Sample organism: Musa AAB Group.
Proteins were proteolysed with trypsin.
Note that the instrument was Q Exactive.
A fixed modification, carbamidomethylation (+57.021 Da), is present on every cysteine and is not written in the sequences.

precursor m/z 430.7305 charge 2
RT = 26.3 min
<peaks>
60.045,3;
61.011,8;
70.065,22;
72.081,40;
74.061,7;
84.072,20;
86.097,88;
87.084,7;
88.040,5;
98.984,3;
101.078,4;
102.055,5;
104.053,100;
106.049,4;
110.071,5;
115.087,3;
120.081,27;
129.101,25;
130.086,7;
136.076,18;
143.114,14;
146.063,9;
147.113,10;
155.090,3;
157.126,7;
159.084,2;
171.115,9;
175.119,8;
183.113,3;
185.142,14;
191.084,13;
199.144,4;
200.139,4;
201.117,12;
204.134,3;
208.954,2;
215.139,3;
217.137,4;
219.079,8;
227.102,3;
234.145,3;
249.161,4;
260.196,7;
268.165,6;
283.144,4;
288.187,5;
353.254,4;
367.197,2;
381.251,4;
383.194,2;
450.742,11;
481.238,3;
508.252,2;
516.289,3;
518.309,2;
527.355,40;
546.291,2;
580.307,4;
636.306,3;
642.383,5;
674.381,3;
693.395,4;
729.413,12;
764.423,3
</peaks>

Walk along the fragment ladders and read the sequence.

Neutral precursor mass: 859.446 Da, from m/z 430.7305 at charge 2+.

Starting from water plus a proton (19.018), the y series reads from the C-terminus:
y1 147.113: +128.095 = K
y2 260.196: +113.083 = L/I
y(n) 527.355: +267.159 = residues not identified by this step
y(n) 642.383: +115.028 = D
y(n) 729.413: +87.030 = S
Beyond the last y ion, up to the whole peptide (MH+): 131.04 = M

Putting the steps together: MSD<267.159>LK. This is not a full sequence. Mass does not tell L from I, so L stands for either.

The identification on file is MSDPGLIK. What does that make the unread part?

267.159: PGL, 267.158 by calculation
Whole peptide: calculated 859.447 Da, measured 859.446.

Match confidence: very strong, 99%
Peak assignments:
mz,ion
60.045,immonium S
70.065,immonium P
86.097,immonium L/I
88.040,immonium D
104.053,immonium M
129.101,y1-H2O
130.086,y1-NH3
147.113,y1
191.084,a2
219.079,b2
260.196,y2
268.165,int(PGL)
381.251,int(PGLI)
383.194,int(DPGL)
527.355,y5
642.383,y6
729.413,y7